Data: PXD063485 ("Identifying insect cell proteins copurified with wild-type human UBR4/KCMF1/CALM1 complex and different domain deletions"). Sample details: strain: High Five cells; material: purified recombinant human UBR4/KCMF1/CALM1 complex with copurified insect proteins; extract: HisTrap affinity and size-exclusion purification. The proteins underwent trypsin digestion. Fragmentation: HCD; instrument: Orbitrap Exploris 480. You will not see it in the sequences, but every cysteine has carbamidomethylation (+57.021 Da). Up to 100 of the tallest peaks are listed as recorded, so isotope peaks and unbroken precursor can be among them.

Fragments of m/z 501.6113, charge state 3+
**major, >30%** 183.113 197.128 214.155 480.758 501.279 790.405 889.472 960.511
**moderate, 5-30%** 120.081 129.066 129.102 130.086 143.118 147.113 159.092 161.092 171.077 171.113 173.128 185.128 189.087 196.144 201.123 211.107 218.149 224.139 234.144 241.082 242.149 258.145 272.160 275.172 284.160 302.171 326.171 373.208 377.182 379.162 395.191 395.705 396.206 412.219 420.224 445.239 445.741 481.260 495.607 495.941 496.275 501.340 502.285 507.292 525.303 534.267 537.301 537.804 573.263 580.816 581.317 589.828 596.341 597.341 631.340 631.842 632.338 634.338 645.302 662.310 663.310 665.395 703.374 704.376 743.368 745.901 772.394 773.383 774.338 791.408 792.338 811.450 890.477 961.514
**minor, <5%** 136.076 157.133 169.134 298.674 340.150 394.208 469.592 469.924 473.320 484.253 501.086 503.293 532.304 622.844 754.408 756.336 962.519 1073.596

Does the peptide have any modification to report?
No, there is none to report.

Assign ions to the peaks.
129.102 (y1-H2O) | 130.086 (y1-NH3) | 143.118 (internal AV-CO) | 147.113 (y1) | 157.133 (internal IA-CO) | 161.092 (internal TS-CO) | 171.077 (internal TS-H2O) | 171.113 (internal AV) | 185.128 (internal IA) | 189.087 (internal TS) | 201.123 (y2-NH3) | 214.155 (a2) | 218.149 (y2) | 224.139 (b2-H2O) | 242.149 (b2) | 258.145 (internal AVS) | 272.160 (internal SIA) | 284.160 (internal ITS-H2O) | 302.171 (internal ITS) | 326.171 (b3-NH3) | 373.208 (internal TSIA) | 395.705 (y7^2) | 396.206 (y7^2+i) | 412.219 (b4-H2O) | 445.239 (y8^2) | 445.741 (y8^2+i) | 480.758 (y9^2) | 481.260 (y9^2+i) | 495.607 (p-H2O^3) | 495.941 (p-H2O^3+i) | 496.275 (p-H2O^3+2i) | 525.303 (b5-H2O) | 537.301 (y10^2) | 537.804 (y10^2+i) | 580.816 (y11^2) | 581.317 (y11^2+i) | 596.341 (b6-H2O) | 597.341 (b6-H2O+i) | 631.340 (y12^2) | 631.842 (y12^2+i) | 634.338 (b12-H2O^2) | 703.374 (y6) | 704.376 (y6+i) | 772.394 (y7-H2O) | 773.383 (y7-NH3) | 790.405 (y7) | 791.408 (y7+i) | 889.472 (y8) | 890.477 (y8+i) | 960.511 (y9) | 961.514 (y9+i) | 962.519 (y9+2i) | 1073.596 (y10)

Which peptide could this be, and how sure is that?
QITSIAVSAEREAK, 0.99